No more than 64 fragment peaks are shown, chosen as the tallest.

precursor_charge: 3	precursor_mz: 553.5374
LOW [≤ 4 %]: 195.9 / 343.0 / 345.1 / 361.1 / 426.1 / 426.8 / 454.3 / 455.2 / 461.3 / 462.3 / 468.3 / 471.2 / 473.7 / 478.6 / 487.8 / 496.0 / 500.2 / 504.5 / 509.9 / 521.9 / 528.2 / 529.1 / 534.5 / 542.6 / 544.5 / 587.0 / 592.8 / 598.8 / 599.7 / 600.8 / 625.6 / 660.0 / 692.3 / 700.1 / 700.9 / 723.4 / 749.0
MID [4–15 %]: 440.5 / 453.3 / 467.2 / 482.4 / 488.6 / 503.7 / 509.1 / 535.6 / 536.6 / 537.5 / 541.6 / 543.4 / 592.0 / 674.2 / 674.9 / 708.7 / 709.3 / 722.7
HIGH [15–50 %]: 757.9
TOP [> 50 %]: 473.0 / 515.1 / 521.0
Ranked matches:
1. GSS(ph)FQS(ph)GRDDTWR [98%]
Chemical formula: C62H93N21O29P2 | Calculated monoisotopic mass: 1657.5923 Da | Explained intensity: 53% | Cleavages seen: 5 of 12 | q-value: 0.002 | Organism: Mus musculus | Precursor neutral mass: 1657.590 Da | Residues the ladder does not order: G1-S2, S3-Q5, G7-R8, D10-R13
Fragment assignments: {"y5": 692.3, "y7 2+ +GR": 453.3, "y8 2+ +S(ph)": 536.6, "y11 2+ +S(ph)FQ": 757.9, "b9 2+": 541.6, "y8-H3PO4 2+": 487.8, "y9-H2O 2+": 592.0, "y11-H3PO4 2+": 708.7, "y11-H3PO4 3+": 473.0, "y10 2+ or y5-H2O": 674.2, "prec-H3PO4 3+": 521.0}

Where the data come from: Material from Mus musculus was analysed. Sample conditions: run type: fraction series; material: testis; extract: phosphopeptides, SCX-IMAC enrichment; fraction: 5. Cleaved with trypsin. The spectra come from LTQ Orbitrap, and fragmentation was by CID. MS2 resolution: low (0.5 m/z tolerance).